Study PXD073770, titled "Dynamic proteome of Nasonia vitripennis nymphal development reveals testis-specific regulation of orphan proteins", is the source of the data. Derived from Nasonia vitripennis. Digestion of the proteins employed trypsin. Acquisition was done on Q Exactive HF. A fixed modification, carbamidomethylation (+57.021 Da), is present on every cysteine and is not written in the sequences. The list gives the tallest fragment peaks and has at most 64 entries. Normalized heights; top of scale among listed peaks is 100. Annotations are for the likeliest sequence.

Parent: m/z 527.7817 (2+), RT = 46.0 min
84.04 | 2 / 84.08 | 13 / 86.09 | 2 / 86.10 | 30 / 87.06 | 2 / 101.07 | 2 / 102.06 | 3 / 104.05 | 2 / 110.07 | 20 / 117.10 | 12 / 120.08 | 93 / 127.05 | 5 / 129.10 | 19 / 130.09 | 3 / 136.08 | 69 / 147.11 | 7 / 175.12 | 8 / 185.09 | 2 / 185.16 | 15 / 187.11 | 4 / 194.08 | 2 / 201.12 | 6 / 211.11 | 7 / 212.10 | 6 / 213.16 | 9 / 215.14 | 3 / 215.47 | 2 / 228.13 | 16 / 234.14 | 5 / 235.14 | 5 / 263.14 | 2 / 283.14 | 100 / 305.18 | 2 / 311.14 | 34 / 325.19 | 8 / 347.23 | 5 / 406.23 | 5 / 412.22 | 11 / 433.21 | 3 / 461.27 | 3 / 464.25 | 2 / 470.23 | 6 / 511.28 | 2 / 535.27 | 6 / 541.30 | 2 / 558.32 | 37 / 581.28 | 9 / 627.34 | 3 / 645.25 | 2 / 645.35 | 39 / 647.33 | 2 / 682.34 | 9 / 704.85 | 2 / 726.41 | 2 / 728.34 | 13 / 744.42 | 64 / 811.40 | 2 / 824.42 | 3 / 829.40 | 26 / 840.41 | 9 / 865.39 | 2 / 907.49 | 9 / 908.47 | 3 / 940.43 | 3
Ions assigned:
147.11	y1
234.14	y2
347.23	y3
461.27	y4
558.32	y5
645.35	y6
744.42	y7
907.49	y8
311.14	b2
129.10	y1-H2O
130.09	y1-NH3
541.30	y5-NH3
627.34	y6-H2O
726.41	y7-H2O
283.14	a2
185.09	internal-SP
187.11	internal-VS
201.12	internal-LS
212.10	internal-PN
235.14	internal-YV-CO
263.14	internal-YV
325.19	internal-PNL
412.22	internal-SPNL
84.08	imm(K-NH3)
86.10	imm(L/I)
87.06	imm(N)
120.08	imm(F)
136.08	imm(Y)
Best hit: FYVSPNLSK
Probability correct: 0.99
Not ruled out: none
Molecular formula: C50H75N11O14; Calculated monoisotopic mass: 1053.5495 Da; Share of listed intensity explained: 73%; Bond coverage: 8 of 8; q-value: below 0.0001; From protein: Transporter (100123418, A0A7M7G994); Protein positions: 297-305; Stretches of unproven order: none
Likely also present: VQFFETSAK/2 at m/z 528.77, with b2 228.13, y3 305.18, y4 406.23, y5 535.27, y6 682.34, y7 829.40